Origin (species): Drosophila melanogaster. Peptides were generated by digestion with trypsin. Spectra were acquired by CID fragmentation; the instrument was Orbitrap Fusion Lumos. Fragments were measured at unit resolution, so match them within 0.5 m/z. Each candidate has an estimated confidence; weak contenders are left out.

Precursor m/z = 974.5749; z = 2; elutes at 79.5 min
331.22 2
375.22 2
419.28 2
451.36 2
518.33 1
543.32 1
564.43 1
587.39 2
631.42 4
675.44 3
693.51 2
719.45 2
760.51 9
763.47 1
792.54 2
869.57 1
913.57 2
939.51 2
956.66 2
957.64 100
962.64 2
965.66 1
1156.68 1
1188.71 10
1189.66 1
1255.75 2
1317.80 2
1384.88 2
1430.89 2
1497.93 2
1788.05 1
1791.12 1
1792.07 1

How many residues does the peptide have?
It has 13 residues.

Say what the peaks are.
451.36 is y1 +K[TMTpro]; 564.43 is y2 +I; 693.51 is y3 +E; 792.54 is y4 +V; 1188.71 is y8; 419.28 is b2 +[TMTpro]-GG; 518.33 is b3 +V; 631.42 is b4 +L; 760.51 is b5 +E; 1156.68 is b9; 1255.75 is b10 +V; 1384.88 is b11 +E; 1497.93 is b12 +I; 675.44 is y3-18; 1189.66 is y8 iso1

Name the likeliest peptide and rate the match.
[TMTpro]-GGVLEPEGIVEIK[TMTpro]
Confidence in the match: very likely, 90%
Competing matches: none in contention

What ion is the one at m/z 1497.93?
m/z 1497.93 = b12; the first 12 residues (GGVLEPEGIVEI), charge 1+.

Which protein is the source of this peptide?
Acetyl-CoA carboxylase, isoform A (Acc, A1Z784), residues 2246 to 2258.

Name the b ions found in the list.
b2, b3, b4, b5, b9, b10, b11 and b12.